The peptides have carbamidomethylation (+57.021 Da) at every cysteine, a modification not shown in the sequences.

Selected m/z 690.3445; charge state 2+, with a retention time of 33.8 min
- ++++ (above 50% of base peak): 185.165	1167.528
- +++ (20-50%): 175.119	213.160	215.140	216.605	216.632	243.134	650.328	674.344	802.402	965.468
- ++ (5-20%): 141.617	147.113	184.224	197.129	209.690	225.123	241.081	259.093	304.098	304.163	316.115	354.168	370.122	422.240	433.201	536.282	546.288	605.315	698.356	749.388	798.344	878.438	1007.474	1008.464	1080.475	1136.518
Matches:
- IVSDYQQLEER (near certain)
Mods: none | Source protein: Golgin B1 (GOLGB1, A0AAA9SMB5) | Protein positions: 2486-2496 | Order not shown by the fragments: I1-V2, S3-D4
Peak identities: 1167.528 [y9], 185.165 [a2], 215.140 [int LE-CO], 965.468 [y7], 213.160 [b2], 802.402 [y6], 674.344 [y5], 243.134 [int LE], 175.119 [y1], 259.093 [int EE], 225.123 [int LE-H2O], 241.081 [int EE-H2O], 433.201 [y3], 304.163 [y2], 546.288 [y4]

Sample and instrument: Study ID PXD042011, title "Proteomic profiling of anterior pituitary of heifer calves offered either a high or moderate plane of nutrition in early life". The sample derives from Bos taurus. Proteolysis: trypsin. Acquisition: HCD on Q Exactive HF.